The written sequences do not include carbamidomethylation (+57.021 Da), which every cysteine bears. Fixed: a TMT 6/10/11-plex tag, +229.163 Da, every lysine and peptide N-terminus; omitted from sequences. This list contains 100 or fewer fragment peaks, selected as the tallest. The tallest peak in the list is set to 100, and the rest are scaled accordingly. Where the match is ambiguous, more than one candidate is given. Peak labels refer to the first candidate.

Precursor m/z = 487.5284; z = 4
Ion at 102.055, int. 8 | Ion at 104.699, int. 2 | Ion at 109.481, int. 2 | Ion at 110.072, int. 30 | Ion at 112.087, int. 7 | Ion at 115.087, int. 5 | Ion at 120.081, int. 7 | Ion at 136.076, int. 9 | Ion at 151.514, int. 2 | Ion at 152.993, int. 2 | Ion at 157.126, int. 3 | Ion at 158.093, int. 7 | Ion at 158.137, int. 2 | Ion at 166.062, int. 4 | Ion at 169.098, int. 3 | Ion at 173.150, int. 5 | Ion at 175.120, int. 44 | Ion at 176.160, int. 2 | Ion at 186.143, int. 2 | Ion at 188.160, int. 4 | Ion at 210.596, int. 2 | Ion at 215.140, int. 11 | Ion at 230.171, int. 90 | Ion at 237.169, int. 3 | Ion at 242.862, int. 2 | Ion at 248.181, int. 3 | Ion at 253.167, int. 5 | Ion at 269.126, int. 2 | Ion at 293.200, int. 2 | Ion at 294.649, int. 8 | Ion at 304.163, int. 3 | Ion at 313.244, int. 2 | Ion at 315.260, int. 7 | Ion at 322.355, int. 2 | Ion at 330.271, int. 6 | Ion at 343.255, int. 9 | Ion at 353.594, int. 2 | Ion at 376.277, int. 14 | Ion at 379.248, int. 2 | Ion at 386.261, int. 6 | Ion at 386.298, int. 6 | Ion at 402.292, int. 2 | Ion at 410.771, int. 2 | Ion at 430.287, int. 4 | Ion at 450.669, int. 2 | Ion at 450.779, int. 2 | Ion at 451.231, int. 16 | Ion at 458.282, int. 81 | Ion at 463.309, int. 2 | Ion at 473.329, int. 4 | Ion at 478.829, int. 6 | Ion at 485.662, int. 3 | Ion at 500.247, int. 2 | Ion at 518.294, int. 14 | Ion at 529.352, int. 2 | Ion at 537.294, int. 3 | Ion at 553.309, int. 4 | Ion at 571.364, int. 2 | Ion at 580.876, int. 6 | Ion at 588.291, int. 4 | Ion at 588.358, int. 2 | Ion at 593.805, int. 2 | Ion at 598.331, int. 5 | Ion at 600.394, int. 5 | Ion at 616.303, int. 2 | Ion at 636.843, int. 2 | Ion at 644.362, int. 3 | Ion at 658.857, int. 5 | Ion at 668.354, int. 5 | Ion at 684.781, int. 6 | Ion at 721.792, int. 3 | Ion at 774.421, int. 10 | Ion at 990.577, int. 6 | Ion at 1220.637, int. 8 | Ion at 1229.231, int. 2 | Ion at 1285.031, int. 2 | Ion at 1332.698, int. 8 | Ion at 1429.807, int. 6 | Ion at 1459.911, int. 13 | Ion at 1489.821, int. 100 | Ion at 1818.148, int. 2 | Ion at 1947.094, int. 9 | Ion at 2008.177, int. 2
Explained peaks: 175.120 -> y1+ | 304.163 -> y2+ | 518.294 -> y4+ | 990.577 -> y6+ | 553.309 -> y7++ | 1220.637 -> y8+ | 1489.821 -> y10+ | 343.255 -> b1+ | 458.282 -> b2+ | 571.364 -> b3+ | 1429.807 -> b8+ | 158.093 -> y1-NH3+ | 315.260 -> a1+ | 430.287 -> a2+ | 1947.094 -> prec+ | 215.140 -> internal TI | 500.247 -> internal DLRD | 102.055 -> immonium E | 112.087 -> immonium R-NH3 | 230.171 -> cleaved tag
Sequence: LDLRDDKDTIER
Est. probability: 99%
Formula: C77[13C]8H145N21[15N]2O28
Theoretical neutral mass: 1946.0838 Da
Precursor mass error: +0.3 ppm
Explained intensity: 60%
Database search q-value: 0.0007
Source protein: Ras-related C3 botulinum toxin substrate 3 (RAC3, P60763)
Protein positions: 117-128
Organism: Homo sapiens

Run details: organism=Homo sapiens. Conditions of this sample: strain: iPSC line with NKX2-1 GFP and SFTPC tdTomato reporters; material: iPSC-derived alveolar epithelial type 2 cells; genotype: doxycycline-inducible KRAS G12D in AAVS1; extract: whole proteome; tmt mix: doxycycline vs vehicle. Digestion protease: trypsin. The mass spectrometer was Q Exactive HF-X. Multiply charged fragments may be listed at their singly charged m/z, since the data were charge-deconvoluted.